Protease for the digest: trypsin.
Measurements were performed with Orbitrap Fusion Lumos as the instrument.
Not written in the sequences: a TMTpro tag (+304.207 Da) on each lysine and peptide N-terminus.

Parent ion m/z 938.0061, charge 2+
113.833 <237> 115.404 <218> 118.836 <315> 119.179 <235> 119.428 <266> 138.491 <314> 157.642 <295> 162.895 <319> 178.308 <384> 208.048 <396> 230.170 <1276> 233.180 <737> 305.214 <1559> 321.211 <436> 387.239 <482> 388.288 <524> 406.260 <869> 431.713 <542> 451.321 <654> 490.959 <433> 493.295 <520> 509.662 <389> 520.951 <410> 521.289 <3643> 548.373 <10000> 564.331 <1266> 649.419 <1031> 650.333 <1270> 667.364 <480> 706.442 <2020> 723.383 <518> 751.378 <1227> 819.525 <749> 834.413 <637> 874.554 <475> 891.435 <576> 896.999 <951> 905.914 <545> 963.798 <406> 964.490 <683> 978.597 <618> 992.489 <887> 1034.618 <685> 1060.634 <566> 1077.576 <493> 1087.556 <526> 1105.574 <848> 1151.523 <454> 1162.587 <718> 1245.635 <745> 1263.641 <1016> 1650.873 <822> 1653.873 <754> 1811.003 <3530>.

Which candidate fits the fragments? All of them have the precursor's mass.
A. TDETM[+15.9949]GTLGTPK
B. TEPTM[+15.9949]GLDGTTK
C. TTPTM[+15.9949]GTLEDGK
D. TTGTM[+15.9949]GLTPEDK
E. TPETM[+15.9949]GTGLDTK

The answer is A. Matches among the b and y ions: 9 for A, 2 for B, 2 for C, 3 for D and 2 for E.

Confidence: firm
Fragment matches: 305.214 (tag ion) | 406.260 (b(1)) | 451.321 (y(1)) | 493.295 (a(2)) | 521.289 (b(2)) | 548.373 (y(2)) | 649.419 (y(3)) | 650.333 (b(3)) | 706.442 (y(4)) | 723.383 (a(4)) | 751.378 (b(4)) | 819.525 (y(5)) | 834.413 (b(5)-64) | 891.435 (b(6)-64) | 992.489 (b(7)-64) | 1060.634 (y(8)-64) | 1105.574 (b(8)-64) | 1162.587 (b(9)-64) | 1263.641 (b(10)-64)